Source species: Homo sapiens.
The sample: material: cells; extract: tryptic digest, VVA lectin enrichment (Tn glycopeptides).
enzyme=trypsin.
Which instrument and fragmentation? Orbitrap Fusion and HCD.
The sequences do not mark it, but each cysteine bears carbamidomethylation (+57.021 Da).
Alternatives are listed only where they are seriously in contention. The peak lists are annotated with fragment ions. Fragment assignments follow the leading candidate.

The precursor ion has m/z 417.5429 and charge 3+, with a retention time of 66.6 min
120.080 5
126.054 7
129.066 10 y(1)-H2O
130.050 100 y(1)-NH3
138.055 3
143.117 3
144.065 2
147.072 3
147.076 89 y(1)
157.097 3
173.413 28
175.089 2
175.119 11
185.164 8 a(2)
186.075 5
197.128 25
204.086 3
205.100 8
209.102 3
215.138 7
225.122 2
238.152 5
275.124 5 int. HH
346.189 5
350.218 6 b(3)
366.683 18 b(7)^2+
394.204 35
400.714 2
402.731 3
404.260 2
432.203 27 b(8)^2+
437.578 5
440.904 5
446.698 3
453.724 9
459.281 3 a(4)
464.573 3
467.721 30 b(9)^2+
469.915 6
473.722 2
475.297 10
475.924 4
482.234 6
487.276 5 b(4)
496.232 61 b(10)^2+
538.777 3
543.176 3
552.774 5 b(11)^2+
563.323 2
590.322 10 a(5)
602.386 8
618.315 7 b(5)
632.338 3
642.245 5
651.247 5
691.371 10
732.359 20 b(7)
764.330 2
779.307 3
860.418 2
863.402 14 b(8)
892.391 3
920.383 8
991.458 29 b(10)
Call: VLHHMGGMAGLQ
Match probability: 99%
Monoisotopic mass: 1249.6060 Da | Mass error: +0.7 ppm | Explained intensity: 61% | Bond coverage: 8 of 11 | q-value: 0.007 | From protein: Signal recognition particle subunit SRP54 (SRP54, P61011) | Protein positions: 470-481 | Neutral mass: 1249.607 Da